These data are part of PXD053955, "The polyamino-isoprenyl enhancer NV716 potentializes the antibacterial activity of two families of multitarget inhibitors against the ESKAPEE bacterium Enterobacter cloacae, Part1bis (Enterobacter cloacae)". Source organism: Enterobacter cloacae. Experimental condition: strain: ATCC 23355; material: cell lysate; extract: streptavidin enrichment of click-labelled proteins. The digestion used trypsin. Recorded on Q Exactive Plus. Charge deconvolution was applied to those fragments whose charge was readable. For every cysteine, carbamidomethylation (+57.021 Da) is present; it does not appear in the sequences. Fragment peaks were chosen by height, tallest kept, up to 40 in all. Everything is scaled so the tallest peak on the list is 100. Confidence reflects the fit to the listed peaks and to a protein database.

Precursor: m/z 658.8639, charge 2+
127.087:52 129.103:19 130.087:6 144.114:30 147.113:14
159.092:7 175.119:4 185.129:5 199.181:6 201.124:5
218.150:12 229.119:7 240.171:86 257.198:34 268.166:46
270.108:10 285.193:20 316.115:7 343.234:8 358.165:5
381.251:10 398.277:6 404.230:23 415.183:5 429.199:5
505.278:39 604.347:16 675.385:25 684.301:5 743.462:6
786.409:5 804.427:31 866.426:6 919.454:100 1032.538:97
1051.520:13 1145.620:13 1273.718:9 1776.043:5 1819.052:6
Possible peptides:
* K[Carbamyl]LIDEAVTWAK (85%)
Mods: carbamylation on K1
Chemical formula: C60H97N15O18
Calculated monoisotopic mass: 1315.7136 Da
Observed mass: 1315.713 Da
Fragment assignments:
* 147.113 = y(1)
* 218.150 = y(2)
* 404.230 = y(3)
* 505.278 = y(4)
* 604.347 = y(5)
* 675.385 = y(6)
* 804.427 = y(7)
* 919.454 = y(8)
* 1032.538 = y(9)
* 1145.620 = y(10)
* 285.193 = b(2)
* 398.277 = b(3)
* 129.103 = y(1)-H2O
* 130.087 = y(1)-NH3
* 201.124 = y(2)-NH3
* 786.409 = y(7)-H2O
* 268.166 = b(2)-NH3
* 381.251 = b(3)-NH3
* 144.114 = a(1)
* 257.198 = a(2)
* 229.119 = internal ID
* 316.115 = internal DEA
* 415.183 = internal DEAV
* 429.199 = internal IDEA
* 159.092 = imm(W)